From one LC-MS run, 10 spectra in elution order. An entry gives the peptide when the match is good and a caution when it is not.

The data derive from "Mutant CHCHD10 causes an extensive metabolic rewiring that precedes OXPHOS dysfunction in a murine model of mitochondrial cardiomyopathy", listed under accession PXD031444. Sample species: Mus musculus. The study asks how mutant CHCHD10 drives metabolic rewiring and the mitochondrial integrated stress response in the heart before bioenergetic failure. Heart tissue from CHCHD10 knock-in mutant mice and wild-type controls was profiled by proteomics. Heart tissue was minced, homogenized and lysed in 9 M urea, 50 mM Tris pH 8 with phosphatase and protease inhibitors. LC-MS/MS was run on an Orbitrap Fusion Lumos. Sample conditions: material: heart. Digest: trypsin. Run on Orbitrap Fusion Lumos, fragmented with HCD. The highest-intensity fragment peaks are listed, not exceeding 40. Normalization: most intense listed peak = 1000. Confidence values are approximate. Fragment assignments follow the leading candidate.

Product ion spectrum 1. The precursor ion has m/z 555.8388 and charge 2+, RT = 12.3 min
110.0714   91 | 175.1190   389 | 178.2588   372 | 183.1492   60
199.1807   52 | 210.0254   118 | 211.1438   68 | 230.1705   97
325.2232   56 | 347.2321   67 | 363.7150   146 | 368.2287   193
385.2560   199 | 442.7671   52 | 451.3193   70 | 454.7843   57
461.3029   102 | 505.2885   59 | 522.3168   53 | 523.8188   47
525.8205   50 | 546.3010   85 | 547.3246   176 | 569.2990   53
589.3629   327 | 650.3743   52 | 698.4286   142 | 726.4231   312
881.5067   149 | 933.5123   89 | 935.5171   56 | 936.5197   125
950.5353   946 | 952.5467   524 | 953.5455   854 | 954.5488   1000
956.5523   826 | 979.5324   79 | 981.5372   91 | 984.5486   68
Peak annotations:
175.1190  y1
385.2560  y3
522.3168  y4
650.3743  y5
461.3029  b2
589.3629  b3
726.4231  b4
363.7150  b4++
368.2287  y3-NH3
505.2885  y4-NH3
698.4286  a4
547.3246  prec-NH3++
110.0714  H immonium
Assignment: (+304.21)-GVQHPLR (good, 95%)
Molecular formula: C43[13C]7H84N14[15N]2O12
Explained intensity: 27%
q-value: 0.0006
Precursor neutral mass: 1109.663 Da

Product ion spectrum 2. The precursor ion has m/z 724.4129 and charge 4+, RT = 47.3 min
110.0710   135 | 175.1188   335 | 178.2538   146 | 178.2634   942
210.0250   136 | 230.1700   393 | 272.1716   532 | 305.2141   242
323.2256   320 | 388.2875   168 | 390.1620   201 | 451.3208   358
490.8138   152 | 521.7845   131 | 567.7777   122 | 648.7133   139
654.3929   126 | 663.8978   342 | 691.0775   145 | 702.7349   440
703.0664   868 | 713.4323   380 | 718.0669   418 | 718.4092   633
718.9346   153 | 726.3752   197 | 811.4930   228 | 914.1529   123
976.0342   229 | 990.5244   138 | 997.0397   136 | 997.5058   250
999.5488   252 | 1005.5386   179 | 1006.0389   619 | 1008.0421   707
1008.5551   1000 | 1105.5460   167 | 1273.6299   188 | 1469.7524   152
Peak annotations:
175.1188  y1
1105.5460  y10
1273.6299  y12
1469.7524  y14
663.8978  b8++
713.4323  b9++
811.4930  b11++
726.3752  y14-H2O++
718.4092  b5-H2O
305.2141  intact tag
Assignment: (+304.21)-ASATTASK(+304.21)VPVPAETQEVAVSSR (tentative, 60%)
Precursor neutral mass: 2893.622 Da

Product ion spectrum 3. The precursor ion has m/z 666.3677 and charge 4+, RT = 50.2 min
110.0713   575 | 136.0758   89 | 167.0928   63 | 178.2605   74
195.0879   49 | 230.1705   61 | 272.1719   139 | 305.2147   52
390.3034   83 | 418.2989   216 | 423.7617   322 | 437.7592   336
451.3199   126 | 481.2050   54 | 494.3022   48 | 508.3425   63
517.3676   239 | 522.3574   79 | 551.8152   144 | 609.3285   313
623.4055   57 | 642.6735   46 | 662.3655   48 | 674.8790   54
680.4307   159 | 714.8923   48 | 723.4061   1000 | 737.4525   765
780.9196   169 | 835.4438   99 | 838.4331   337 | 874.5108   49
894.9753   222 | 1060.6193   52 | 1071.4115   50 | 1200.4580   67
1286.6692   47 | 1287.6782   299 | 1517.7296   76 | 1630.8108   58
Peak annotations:
451.3199  y1
508.3425  y2
674.8790  y9++
723.4061  y10++
780.9196  y11++
838.4331  y12++
894.9753  y13++
642.6735  y14+++
418.2989  b1
517.3676  b2
680.4307  b3
737.4525  b4
874.5108  b5
437.7592  b5++
494.3022  b6++
551.8152  b7++
609.3285  b8++
714.8923  y10-NH3++
390.3034  a1
167.0928  int(GH-CO)
195.0879  int(GH)
481.2050  int(HLDD)
110.0713  H immonium
136.0758  Y immonium
305.2147  intact tag
Assignment: (+304.21)-IVYGHLDDPANQEIERGK(+304.21) (firm, 99%)
Molecular formula: C105[13C]14H190N28[15N]4O36
Explained intensity: 78%
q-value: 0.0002
Precursor neutral mass: 2661.442 Da

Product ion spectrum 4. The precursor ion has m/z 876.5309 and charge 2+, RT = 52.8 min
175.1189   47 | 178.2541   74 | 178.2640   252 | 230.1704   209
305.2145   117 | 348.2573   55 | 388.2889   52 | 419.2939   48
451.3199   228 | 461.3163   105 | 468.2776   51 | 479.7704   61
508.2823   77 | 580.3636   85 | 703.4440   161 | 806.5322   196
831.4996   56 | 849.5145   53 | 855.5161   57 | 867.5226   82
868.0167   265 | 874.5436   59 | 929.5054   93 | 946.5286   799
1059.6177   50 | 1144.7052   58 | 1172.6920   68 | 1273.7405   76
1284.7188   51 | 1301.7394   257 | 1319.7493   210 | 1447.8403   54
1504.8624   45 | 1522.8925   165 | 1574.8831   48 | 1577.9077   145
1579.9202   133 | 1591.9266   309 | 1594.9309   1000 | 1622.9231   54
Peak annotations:
451.3199  y1
580.3636  y2
806.5322  y4
461.3163  b1
703.4440  b3
831.4996  b4
946.5286  b5
1059.6177  b6
1172.6920  b7
1301.7394  b8
1273.7405  y8-H2O
929.5054  b5-NH3
1284.7188  b8-NH3
1144.7052  a7
867.5226  prec-H2O++
868.0167  prec-NH3++
305.2145  intact tag
Assignment: (+304.21)-RIEQDLLEK(+304.21) (firm, 99%)
Molecular formula: C65[13C]14H136N16[15N]4O23
Explained intensity: 46%
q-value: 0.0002
Precursor neutral mass: 1751.047 Da

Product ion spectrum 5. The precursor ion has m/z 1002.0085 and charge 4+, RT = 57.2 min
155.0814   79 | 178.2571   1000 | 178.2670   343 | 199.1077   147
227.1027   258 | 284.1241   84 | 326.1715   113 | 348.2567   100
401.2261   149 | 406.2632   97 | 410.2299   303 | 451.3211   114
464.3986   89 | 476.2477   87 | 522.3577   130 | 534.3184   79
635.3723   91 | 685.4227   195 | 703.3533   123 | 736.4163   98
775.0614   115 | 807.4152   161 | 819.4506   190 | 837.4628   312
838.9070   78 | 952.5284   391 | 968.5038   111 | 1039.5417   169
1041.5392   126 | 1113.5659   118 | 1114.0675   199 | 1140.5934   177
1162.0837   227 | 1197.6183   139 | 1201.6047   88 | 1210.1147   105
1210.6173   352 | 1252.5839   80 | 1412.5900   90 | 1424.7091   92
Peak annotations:
406.2632  b1
534.3184  b2
635.3723  b3
736.4163  b4
837.4628  b5
968.5038  b6
1039.5417  b7
1140.5934  b8
1197.6183  b9
1252.5839  y12-CH4SO
1424.7091  y23-NH3++
819.4506  b5-H2O
284.1241  int(GPE)
326.1715  int(PEV)
Assignment: (+304.21)-TQTTTMATGPEVPPPWK(+304.21)QEGYVASSTEAEM(+15.99)R (good, 90%)
Molecular formula: C161[13C]14H276N40[15N]4O58S2
Explained intensity: 26%
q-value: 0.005
Precursor neutral mass: 4004.005 Da

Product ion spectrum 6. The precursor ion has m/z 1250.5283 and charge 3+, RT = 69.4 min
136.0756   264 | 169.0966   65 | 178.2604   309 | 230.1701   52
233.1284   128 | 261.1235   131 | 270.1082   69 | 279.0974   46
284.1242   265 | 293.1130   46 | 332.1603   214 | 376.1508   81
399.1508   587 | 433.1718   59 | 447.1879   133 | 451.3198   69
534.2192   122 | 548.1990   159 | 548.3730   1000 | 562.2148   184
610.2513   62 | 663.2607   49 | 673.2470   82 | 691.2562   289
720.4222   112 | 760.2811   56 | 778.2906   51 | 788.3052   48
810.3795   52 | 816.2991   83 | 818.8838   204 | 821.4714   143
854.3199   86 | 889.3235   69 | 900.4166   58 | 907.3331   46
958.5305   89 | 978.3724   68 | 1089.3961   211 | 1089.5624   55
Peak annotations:
451.3198  y1
548.3730  y2
720.4222  y4
821.4714  y5
958.5305  y6
1089.5624  y7
818.8838  y12++
900.4166  y13++
293.1130  b2
691.2562  b6
854.3199  b7
673.2470  b6-H2O
663.2607  a6
169.0966  int(PA)
233.1284  int(YP-CO)
261.1235  int(YP)
270.1082  int(PGD)
279.0974  int(DY)
284.1242  int(PAD)
332.1603  int(YPA)
376.1508  int(YDP)
399.1508  int(PADD)
433.1718  int(YPGD)
447.1879  int(YPAD)
548.1990  int(PGDYD)
562.2148  int(PADDY)
136.0756  Y immonium
Assignment: (+42.01)-SYPADDYESEAAYDPYAYPGDYDMHTGDPK(+304.21) (good, 90%)
Molecular formula: C161[13C]7H226N34[15N]2O60S
Explained intensity: 79%
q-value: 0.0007
Precursor neutral mass: 3748.563 Da

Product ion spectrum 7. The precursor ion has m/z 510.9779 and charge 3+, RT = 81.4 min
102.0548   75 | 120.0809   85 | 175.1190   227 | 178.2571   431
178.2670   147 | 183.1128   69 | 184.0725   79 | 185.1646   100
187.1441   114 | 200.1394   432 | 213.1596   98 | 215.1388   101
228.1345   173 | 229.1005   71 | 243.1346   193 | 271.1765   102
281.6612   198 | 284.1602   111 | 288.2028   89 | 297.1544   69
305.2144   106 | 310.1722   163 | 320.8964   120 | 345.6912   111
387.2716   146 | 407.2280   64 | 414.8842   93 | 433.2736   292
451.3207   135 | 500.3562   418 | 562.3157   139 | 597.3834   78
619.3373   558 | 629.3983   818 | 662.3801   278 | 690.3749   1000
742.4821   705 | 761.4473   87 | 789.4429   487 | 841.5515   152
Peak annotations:
175.1190  y1
288.2028  y2
387.2716  y3
500.3562  y4
629.3983  y5
742.4821  y6
841.5515  y7
433.2736  b1
562.3157  b2
619.3373  b3
690.3749  b4
789.4429  b5
271.1765  y2-NH3
662.3801  a4
761.4473  a5
185.1646  int(VL-CO)
213.1596  int(VL)
215.1388  int(LE-CO)
228.1345  int(GAV)
243.1346  int(LE)
102.0548  E immonium
305.2144  intact tag
Assignment: (+304.21)-QEGAVLELVIR (firm, 99%)
Molecular formula: C62[13C]7H120N16[15N]2O20
Explained intensity: 71%
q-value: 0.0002
Precursor neutral mass: 1529.912 Da

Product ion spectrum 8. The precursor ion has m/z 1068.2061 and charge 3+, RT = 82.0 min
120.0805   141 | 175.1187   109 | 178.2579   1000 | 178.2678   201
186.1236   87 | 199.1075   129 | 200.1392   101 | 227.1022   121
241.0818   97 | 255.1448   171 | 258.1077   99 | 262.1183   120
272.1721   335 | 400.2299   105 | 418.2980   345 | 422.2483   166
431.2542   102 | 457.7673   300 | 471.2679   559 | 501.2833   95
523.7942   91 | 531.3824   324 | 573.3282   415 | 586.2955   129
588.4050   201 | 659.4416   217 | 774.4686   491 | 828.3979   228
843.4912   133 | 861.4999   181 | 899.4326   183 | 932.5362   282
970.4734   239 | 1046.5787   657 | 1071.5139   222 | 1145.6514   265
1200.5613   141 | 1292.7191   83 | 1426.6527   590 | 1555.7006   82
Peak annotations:
175.1187  y1
272.1721  y2
400.2299  y4
471.2679  y5
586.2955  y6
828.3979  y8
899.4326  y9
970.4734  y10
1071.5139  y11
1200.5613  y12
1426.6527  y14
1555.7006  y15
418.2980  b1
531.3824  b2
588.4050  b3
659.4416  b4
774.4686  b5
861.4999  b6
932.5362  b7
1046.5787  b8
1145.6514  b9
1292.7191  b10
255.1448  y2-NH3
843.4912  b6-H2O
199.1075  int(EP-CO)
227.1022  int(EP)
258.1077  int(QE)
262.1183  int(FN)
120.0805  F immonium
Assignment: (+304.21)-LLGADSANVFNIQEPEETAANQDAGAPR (firm, 99%)
Molecular formula: C130[13C]7H217N37[15N]2O49
Explained intensity: 72%
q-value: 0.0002
Precursor neutral mass: 3201.596 Da

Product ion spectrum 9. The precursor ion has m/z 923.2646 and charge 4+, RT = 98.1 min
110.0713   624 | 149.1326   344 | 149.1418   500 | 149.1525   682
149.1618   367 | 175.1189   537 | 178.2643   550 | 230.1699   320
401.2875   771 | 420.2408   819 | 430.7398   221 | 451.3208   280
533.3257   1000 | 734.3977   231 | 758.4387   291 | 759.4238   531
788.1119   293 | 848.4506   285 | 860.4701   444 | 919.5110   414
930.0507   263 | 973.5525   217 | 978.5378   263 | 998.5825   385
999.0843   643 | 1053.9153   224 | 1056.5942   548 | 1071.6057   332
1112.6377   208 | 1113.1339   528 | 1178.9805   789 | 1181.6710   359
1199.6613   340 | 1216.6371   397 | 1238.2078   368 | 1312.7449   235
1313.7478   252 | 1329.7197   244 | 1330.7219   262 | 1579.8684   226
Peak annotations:
175.1189  y1
401.2875  y3
758.4387  y6
1071.6057  y9
1199.6613  y10
1312.7449  y11
930.0507  y13++
998.5825  y14++
1112.6377  y16++
420.2408  b1
533.3257  b2
759.4238  b4
860.4701  b5
973.5525  b6
1216.6371  b8
1329.7197  b9
1579.8684  b11
110.0713  H immonium
999.0843  y14++ isotope
1113.1339  y16++ isotope
1313.7478  y11 isotope
1330.7219  b9 isotope
Assignment: (+304.21)-DLPETLNELHLDHNK(+304.21)IQAIELEDLLR (firm, 99%)
Molecular formula: C151[13C]14H271N39[15N]4O51
Explained intensity: 58%
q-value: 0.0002
Precursor neutral mass: 3689.029 Da

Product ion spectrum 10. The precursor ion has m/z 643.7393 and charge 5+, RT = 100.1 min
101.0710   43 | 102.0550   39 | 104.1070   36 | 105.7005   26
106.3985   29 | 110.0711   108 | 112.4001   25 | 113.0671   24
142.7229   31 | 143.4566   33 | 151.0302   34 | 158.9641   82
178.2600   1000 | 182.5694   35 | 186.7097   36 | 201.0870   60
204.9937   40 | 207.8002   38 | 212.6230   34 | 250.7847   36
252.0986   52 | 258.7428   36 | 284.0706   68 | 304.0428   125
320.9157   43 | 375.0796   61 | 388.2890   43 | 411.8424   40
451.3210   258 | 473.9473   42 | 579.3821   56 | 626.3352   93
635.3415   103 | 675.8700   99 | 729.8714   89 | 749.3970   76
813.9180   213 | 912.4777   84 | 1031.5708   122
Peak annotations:
451.3210  y1
579.3821  y3
912.4777  y6
1031.5708  b6
635.3415  b8++
749.3970  b10++
813.9180  b11++
729.8714  y11-NH3++
626.3352  b8-H2O++
675.8700  b9-H2O++
101.0710  Q immonium
102.0550  E immonium
110.0711  H immonium
Assignment: (+304.21)-ELENLQHTVEELQAQVHSMDGAK(+304.21) (good, 90%)
Molecular formula: C125[13C]14H226N34[15N]4O46S
Explained intensity: 40%
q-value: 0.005
Precursor neutral mass: 3213.660 Da